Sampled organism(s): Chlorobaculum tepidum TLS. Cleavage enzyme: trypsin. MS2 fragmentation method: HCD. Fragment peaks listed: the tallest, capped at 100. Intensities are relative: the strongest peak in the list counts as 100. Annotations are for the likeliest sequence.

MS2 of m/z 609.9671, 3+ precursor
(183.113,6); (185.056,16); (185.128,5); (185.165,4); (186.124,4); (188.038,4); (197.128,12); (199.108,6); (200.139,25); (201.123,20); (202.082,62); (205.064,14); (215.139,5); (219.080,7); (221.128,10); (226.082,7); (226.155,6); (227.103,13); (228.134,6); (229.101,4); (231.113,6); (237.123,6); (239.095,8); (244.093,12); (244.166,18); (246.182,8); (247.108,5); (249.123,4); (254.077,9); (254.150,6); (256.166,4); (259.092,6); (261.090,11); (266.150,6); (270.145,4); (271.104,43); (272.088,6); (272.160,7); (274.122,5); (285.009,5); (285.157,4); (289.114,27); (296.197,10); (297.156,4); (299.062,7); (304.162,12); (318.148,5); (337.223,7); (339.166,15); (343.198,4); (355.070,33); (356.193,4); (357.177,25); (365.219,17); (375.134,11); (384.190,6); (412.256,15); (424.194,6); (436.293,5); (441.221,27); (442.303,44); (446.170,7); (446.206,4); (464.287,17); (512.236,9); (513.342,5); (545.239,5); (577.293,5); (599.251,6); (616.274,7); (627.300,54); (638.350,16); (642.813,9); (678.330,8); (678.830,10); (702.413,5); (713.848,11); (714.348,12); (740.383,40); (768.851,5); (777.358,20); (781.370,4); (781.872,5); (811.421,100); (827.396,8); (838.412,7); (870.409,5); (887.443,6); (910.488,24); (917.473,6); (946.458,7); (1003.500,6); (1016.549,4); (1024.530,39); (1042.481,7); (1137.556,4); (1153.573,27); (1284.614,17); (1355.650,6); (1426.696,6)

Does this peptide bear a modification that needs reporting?
The answer is no.

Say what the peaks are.
ion	m/z
y2 +ER	304.162
y3 +H	441.221
y4 +W	627.300
y5 +L	740.383
y6 +A	811.421
y7 +V	910.488
y8 +N	1024.530
y9 +E	1153.573
y9++	577.293
y10 +M	1284.614
y10++	642.813
y11 +A	1355.650
y11++	678.330
y12 +A	1426.696
y12++	713.848
b2 +SN	202.082
b3 +S	289.114
b15++	827.396
y3-NH3	424.194
b2-NH3	185.056
b3-H2O	271.104
b3-NH3	272.088
b4-H2O	384.190
int SI-H2O	183.113
int IA	185.128
int SI	201.123
int EN-H2O	226.082
int EN	244.093
int SIA-H2O	254.150
int IAA	256.166
int ME	261.090
int SIA	272.160
int AAM	274.122
int NVA	285.157
int SIAA	343.198
int MEN	375.134
int AMEN	446.170
y11++ isotope	678.830
y12++ isotope	714.348

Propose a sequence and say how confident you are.
SNSIAAMENVALWHER (99%)

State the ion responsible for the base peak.
m/z 811.421 is assigned as y6, that is, the last 6 residues (ALWHER), charge 1+.

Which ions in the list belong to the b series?
b2, b3 and b15.

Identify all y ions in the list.
y2, y3, y4, y5, y6, y7, y8, y9, y10, y11 and y12.

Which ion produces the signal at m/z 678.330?
The ion at m/z 678.330 is y11++, corresponding to the last 11 residues (AMENVALWHER), charge 2+.